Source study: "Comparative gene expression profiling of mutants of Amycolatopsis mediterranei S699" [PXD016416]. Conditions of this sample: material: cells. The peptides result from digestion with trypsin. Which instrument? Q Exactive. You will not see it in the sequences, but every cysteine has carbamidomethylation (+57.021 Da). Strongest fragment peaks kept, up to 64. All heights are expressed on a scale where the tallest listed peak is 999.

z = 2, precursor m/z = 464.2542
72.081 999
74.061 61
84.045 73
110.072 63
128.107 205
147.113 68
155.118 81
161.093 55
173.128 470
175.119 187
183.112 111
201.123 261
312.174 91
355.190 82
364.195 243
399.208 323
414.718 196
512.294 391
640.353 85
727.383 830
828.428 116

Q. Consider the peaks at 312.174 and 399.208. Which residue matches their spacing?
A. Spacing 87.034 -> serine (S), residue mass 87.032.

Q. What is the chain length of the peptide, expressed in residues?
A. 8 residues in total.

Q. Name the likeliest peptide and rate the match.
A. VTSQLSHR
Confidence: 99%
Not ruled out: none found

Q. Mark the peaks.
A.
  72.081 imm(V)
  74.061 imm(T)
  84.045 imm(Q-NH3)
  110.072 imm(H)
  173.128 a2
  175.119 y1
  183.112 b2-H2O
  201.123 b2
  312.174 y2
  355.190 y6-H2O++
  364.195 y6++
  399.208 y3
  414.718 y7++
  512.294 y4
  640.353 y5
  727.383 y6
  828.428 y7

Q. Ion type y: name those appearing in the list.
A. y1, y2, y3, y4, y5, y6 and y7.